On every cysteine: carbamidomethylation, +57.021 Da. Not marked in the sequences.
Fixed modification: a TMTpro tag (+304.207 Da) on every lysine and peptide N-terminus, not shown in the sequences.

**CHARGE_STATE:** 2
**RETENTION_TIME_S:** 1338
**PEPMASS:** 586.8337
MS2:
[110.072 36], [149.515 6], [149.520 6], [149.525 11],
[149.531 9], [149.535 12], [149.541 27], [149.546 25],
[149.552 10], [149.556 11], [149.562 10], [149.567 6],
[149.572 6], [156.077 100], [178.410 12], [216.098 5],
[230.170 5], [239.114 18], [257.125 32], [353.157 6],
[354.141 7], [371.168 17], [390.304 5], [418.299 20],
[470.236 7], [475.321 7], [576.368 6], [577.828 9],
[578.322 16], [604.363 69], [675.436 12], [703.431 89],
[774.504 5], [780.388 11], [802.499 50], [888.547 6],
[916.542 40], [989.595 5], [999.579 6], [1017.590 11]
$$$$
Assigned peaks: 156.08 (y1 +H), 257.13 (y2 +T), 371.17 (y3 +N), 470.24 (y4 +V), 418.30 (b1 +L), 475.32 (b2 +G), 604.36 (b3 +E), 703.43 (b4 +V), 802.50 (b5 +V), 916.54 (b6 +N), 1017.59 (b7 +T), 239.11 (y2-18), 353.16 (y3-18), 354.14 (y3-17), 999.58 (b7-18), 390.30 (a1), 576.37 (a3), 675.44 (a4), 774.50 (a5), 888.55 (a6), 989.60 (a7), 577.83 (p-18^2), 578.32 (p-17^2), 216.10 (NT internal), 110.07 (imm(H))
Shortlist:
* LGEVVNTH | very high
PTMs: only the fixed ones
Formula: C45[13C]7H86N12[15N]2O16
Matched intensity: 78%
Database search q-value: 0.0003
From protein: Glycylpeptide N-tetradecanoyltransferase 1 (NMT1, P30419)
Protein positions: 128-135
Taxon: Homo sapiens

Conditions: Biological source: Homo sapiens. Sample conditions: strain: HCT116; material: cell lysate; extract: soluble fraction after 48-58 °C heat gradient; multiplexed treatments: water control, O-acetyl-ADP-ribose, ADP-ribose, nicotinamide, NAD, AMP (1 mM each). Cleaved with trypsin. The instrument in this experiment was Orbitrap Fusion Lumos; ions were fragmented by HCD.